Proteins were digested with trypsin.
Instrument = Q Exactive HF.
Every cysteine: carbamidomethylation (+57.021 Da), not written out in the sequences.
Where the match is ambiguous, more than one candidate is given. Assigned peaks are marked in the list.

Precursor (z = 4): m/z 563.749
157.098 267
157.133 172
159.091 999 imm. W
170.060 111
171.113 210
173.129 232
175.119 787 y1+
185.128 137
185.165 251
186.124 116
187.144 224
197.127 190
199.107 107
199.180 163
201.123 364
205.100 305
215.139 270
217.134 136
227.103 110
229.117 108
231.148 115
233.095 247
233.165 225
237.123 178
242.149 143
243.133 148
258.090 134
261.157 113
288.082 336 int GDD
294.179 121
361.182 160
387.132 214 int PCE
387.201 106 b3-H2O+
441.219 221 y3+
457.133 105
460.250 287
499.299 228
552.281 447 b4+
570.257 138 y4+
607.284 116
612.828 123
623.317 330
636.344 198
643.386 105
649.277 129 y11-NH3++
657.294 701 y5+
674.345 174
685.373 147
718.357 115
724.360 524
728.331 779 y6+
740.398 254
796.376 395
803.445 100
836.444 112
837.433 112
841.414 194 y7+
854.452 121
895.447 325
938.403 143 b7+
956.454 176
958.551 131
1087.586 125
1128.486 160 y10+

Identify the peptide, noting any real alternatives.
KFEFPCEWGDDLASEHER (99%)

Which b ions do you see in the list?
b4 and b7.

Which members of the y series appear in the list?
y1, y3, y4, y5, y6, y7 and y10.